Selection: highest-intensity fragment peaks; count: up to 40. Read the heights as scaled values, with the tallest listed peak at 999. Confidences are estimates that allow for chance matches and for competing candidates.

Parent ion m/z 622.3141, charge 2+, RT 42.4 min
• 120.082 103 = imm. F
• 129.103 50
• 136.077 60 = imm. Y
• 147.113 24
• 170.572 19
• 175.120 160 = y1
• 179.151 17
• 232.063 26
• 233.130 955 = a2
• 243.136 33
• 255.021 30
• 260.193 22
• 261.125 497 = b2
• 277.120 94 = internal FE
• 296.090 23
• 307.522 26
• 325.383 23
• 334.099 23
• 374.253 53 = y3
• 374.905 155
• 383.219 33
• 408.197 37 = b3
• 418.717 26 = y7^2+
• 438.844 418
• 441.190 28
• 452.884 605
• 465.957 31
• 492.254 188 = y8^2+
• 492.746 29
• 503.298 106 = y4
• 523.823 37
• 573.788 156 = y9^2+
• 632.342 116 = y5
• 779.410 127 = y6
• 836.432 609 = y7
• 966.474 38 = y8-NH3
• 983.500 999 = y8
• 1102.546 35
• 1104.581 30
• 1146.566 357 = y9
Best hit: PYFGFEEAKR
Confidence: 0.99
Modified residues: none
Monoisotopic mass: 1242.6033 Da
Matched intensity: 73%
Bond coverage: 8 of 9
Protein match: 4'-phosphopantetheine phosphatase (PANK4, Q9NVE7)
Position in protein: 582-591
Measured neutral mass: 1242.614 Da

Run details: Sampled organism(s): Homo sapiens. The fragmentation method was HCD.